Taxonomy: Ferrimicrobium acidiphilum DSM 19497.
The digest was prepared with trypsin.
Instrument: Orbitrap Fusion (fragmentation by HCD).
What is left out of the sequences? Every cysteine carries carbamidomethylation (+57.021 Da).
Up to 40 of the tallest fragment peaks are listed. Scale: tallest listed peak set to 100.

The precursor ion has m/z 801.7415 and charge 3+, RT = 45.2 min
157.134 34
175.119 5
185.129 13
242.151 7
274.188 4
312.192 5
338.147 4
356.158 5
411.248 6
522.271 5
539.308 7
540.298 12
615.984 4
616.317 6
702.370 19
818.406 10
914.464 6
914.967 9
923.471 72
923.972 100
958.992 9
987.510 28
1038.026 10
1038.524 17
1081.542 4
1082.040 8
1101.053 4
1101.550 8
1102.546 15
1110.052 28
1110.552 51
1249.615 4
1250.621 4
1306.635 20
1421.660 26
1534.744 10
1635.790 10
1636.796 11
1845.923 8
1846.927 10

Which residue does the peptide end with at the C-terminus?
R = arginine.

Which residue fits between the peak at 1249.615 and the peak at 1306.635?
They sit 57.020 apart, and that matches glycine (G) (residue mass 57.021).

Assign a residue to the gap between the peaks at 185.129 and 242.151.
The gap equals 57.022 and corresponds to glycine (G), which has a residue mass of 57.021.

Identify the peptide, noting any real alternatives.
AIGSTGAPLTIDGFDWVYQHVR
Match probability: 99%

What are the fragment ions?
ion	m/z
a2	157.134
y1	175.119
b2	185.129
b3	242.151
y2	274.188
internal PLT	312.192
y3	411.248
y4	539.308
y5	702.370
y13^2	818.406
y15-H2O^2	914.464
y15-H2O^2+i	914.967
y15^2	923.471
y15^2+i	923.972
y16^2	958.992
y7	987.510
y18^2	1038.026
y18^2+i	1038.524
y19^2	1081.542
y19^2+i	1082.040
y20-H2O^2	1101.053
y20-H2O^2+i	1101.550
y8	1102.546
y20^2	1110.052
y20^2+i	1110.552
y9	1249.615
y9+i	1250.621
y10	1306.635
y11	1421.660
y12	1534.744
y13	1635.790
y13+i	1636.796
y15	1845.923
y15+i	1846.927